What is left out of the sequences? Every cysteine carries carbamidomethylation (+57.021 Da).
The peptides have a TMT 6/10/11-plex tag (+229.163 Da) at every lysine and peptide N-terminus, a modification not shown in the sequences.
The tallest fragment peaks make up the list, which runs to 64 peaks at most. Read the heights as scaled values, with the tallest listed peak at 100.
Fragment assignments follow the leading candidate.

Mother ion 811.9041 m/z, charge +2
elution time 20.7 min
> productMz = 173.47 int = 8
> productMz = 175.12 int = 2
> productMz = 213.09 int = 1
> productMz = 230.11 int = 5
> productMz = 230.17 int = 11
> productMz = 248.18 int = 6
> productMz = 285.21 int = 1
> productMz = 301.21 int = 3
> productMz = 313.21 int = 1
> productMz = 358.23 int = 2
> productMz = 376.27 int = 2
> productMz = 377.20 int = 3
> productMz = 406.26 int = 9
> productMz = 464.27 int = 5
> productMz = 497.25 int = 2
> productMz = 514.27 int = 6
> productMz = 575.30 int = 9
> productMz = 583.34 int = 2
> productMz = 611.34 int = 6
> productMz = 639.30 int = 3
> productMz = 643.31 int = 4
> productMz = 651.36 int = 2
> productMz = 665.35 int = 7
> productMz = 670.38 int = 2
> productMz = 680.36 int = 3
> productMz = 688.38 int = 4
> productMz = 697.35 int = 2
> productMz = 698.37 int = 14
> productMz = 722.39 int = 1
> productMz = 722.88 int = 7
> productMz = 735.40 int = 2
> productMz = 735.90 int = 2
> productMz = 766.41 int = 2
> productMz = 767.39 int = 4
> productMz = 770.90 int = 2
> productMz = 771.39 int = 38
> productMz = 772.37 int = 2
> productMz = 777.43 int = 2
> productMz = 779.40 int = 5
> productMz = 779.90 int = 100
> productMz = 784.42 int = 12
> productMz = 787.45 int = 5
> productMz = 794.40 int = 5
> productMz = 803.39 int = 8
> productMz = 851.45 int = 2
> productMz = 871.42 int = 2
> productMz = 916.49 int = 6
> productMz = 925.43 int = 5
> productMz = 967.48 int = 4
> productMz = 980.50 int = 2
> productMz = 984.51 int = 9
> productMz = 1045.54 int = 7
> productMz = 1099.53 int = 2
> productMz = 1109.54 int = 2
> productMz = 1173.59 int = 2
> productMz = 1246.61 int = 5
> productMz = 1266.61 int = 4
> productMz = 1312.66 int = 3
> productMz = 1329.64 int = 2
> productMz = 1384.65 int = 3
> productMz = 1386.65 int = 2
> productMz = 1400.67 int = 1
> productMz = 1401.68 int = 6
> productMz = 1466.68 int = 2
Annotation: y2-NH3 213.09, y2 230.11, cleaved tag 230.17, b1 377.20, y4-NH3 497.25, y4 514.27, b3-CH4SO 575.30, b3 639.30, y5 643.31, b4-CH4SO 688.38, b9++ 697.35, precursor-CH4SO++ 779.90, b5-CH4SO 787.45, precursor-NH3++ 803.39, b5 851.45, y7 871.42, b6-CH4SO 916.49, y8-NH3 967.48, b6 980.50, y8 984.51, b7-CH4SO 1045.54, y9 1099.53, b7 1109.54, b8-CH4SO 1173.59, y10 1246.61
Leading candidate: M(ox)FDLVEEQRPN, 99%
Modifications: oxidation on M1; Molecular formula: C67[13C]4H112N17[15N]O23S; Mass error: -2.2 ppm; Share of listed intensity explained: 52%; Bonds covered: 8 of 10; From protein: Cytochrome c oxidase-like protein (CTHT_0014210, G0S1N2); Precursor neutral mass: 1621.794 Da; Residues whose order the peaks leave open: Q8-R9, P10-N11

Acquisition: Organism(s): Thermochaetoides thermophila. The sample: strain: CGMCC 3.17990; material: mycelium; medium: CCM medium; time: 3 days growth; temperature: 30, 50 and 55 °C mixed in one TMT set; fraction: 5. The peptides result from digestion with trypsin. The instrument in this experiment was Q Exactive Plus; ions were fragmented by HCD.